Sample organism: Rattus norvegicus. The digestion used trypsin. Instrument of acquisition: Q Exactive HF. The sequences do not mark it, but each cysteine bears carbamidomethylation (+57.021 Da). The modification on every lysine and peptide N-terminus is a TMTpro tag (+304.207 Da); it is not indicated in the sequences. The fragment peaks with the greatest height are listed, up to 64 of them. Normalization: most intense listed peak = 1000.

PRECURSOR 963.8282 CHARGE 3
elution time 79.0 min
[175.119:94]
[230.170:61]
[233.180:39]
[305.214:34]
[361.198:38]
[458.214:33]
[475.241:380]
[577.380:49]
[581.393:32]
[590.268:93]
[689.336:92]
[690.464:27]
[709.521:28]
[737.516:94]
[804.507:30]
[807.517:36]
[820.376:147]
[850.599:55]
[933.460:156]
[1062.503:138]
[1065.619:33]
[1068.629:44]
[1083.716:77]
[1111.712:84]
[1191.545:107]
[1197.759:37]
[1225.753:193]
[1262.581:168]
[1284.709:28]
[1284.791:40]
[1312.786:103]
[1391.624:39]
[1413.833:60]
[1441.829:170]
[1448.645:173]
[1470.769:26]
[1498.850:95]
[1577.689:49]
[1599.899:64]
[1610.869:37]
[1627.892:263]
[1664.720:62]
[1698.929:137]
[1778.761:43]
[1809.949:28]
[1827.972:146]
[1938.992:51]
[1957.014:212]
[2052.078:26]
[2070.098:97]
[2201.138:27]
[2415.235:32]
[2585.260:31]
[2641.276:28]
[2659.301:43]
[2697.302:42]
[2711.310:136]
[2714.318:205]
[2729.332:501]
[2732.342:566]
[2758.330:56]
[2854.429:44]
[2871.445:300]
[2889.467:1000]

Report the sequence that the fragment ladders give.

Precursor m/z 963.8282, charge 3+, neutral mass 2888.463 Da.

y-ion series, C-terminus onward, starting at 19.018 (water plus a proton):
y1 175.119: +156.101 = R
y2 361.198: +186.079 = W
y3 475.241: +114.043 = N
y4 590.268: +115.027 = D
y5 689.336: +99.068 = V
y6 820.376: +131.040 = M
y7 933.460: +113.084 = L/I
y8 1062.503: +129.043 = E
y9 1191.545: +129.042 = E
y10 1262.581: +71.036 = A
y11 1391.624: +129.043 = E
y12 1448.645: +57.021 = G
y13 1577.689: +129.044 = E
y14 1664.720: +87.031 = S
y15 1778.761: +114.041 = N
Last y ion to MH+: 1110.71 = an unassigned stretch

Reading the b ions from the N-terminus, with a proton (1.007) as the start:
b1 737.516: +736.509 = K(+304.21) with the terminal +304.21
b2 850.599: +113.083 = L/I
b4 1111.712: +261.113 = possibly F + N
b5 1225.753: +114.041 = N
b6 1312.786: +87.033 = S
b7 1441.829: +129.043 = E
b8 1498.850: +57.021 = G
b9 1627.892: +129.042 = E
b10 1698.929: +71.037 = A
b11 1827.972: +129.043 = E
b12 1957.014: +129.042 = E
b13 2070.098: +113.084 = L/I
b14 2201.138: +131.040 = M
b16 2415.235: +214.097 = possibly D + V
Final b -> MH+ less water: 456.22 = an unassigned stretch

That gives KL(261.113 Da)NSEGEAEELMVDNWR; these steps do not settle the rest. Read L as L or I.

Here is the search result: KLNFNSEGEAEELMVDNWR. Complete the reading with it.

- NF: calculated 261.111, observed 261.113
Its calculated mass is 2888.462 Da, and the precursor gives 2888.463.

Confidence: 0.99
Peak identities:
| m/z | ion |
|---|---|
| 175.119 | y1 |
| 305.214 | whole tag |
| 361.198 | y2 |
| 458.214 | y3-NH3 |
| 475.241 | y3 |
| 590.268 | y4 |
| 689.336 | y5 |
| 709.521 | a1 |
| 737.516 | b1 |
| 820.376 | y6 |
| 850.599 | b2 |
| 933.460 | y7 |
| 1062.503 | y8 |
| 1083.716 | a4 |
| 1111.712 | b4 |
| 1191.545 | y9 |
| 1197.759 | a5 |
| 1225.753 | b5 |
| 1262.581 | y10 |
| 1284.791 | a6 |
| 1312.786 | b6 |
| 1391.624 | y11 |
| 1413.833 | a7 |
| 1441.829 | b7 |
| 1448.645 | y12 |
| 1498.850 | b8 |
| 1577.689 | y13 |
| 1599.899 | a9 |
| 1610.869 | b9-NH3 |
| 1627.892 | b9 |
| 1664.720 | y14 |
| 1698.929 | b10 |
| 1778.761 | y15 |
| 1809.949 | b11-H2O |
| 1827.972 | b11 |
| 1938.992 | b12-H2O |
| 1957.014 | b12 |
| 2052.078 | b13-H2O |
| 2070.098 | b13 |
| 2201.138 | b14 |
| 2415.235 | b16 |
| 2889.467 | prec |